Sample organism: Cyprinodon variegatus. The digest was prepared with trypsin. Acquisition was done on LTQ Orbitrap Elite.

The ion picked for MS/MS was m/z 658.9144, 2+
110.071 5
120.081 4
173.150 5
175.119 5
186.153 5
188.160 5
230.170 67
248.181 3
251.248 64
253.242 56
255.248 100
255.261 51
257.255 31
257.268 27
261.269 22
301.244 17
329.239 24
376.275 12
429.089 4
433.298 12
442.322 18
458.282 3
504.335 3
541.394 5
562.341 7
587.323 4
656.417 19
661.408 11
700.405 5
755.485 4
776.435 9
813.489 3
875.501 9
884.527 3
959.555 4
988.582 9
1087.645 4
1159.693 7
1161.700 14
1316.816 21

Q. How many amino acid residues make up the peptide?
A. Residue count: 8.

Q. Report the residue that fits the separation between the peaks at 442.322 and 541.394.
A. Gap 99.072: valine (V), residue mass 99.068.

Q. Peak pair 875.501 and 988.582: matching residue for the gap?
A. The gap comes to 113.081. The residue that fits is leucine or isoleucine (L/I), residue mass 113.084.

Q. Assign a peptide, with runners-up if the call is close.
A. (+229.16)-VLVDVEGK(+229.16)
Match confidence: 99%

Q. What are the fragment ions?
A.
230.170 cleaved tag
301.244 a1
329.239 b1
376.275 y1
433.298 y2
442.322 b2
541.394 b3
562.341 y3
656.417 b4
661.408 y4
755.485 b5
776.435 y5
875.501 y6
884.527 b6
988.582 y7
1316.816 p